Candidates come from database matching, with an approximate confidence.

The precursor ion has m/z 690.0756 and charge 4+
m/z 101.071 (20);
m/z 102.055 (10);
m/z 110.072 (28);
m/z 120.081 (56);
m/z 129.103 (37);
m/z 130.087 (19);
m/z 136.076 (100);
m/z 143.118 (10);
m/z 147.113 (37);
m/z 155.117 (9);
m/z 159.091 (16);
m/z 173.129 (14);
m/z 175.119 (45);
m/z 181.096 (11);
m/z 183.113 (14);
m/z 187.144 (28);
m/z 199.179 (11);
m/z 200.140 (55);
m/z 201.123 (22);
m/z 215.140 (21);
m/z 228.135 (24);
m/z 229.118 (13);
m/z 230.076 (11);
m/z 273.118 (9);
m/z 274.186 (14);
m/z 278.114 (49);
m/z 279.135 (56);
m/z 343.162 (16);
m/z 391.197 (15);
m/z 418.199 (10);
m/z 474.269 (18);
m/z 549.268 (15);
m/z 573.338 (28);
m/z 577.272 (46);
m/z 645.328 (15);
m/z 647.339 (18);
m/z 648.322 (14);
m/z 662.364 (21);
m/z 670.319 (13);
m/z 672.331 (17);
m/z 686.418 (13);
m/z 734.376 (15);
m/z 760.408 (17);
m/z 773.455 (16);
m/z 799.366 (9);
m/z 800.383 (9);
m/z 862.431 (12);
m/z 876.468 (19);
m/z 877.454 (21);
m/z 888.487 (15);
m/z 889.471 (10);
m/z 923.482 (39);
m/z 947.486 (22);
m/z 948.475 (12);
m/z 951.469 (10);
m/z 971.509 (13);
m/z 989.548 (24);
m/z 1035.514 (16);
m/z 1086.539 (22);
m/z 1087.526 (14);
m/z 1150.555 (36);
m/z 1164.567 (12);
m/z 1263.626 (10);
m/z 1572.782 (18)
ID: RM(+15.99)EAPPHIFSVSDNAYQFM(+15.99)LTDR
Estimated probability: 60%
Also possible: nothing close
Measured neutral mass: 2756.273 Da
Peak assignments:
136.076,immonium Y
120.081,immonium F
279.135,b7+++
175.119,y1
110.072,immonium H
101.071,immonium Q
391.197,y3
1164.567,b10-H2O
948.475,b8
1263.626,b11-H2O
102.055,immonium E
418.199,b7++
273.118,y2-NH3

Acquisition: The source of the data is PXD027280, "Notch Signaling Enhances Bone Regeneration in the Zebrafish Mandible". Sampled organism(s): Danio rerio. Sample details: material: regenerating mandible tissue. Digestion was done with trypsin. The instrument was Q Exactive HF. Multiply charged fragments may be listed at their singly charged m/z, since the data were charge-deconvoluted.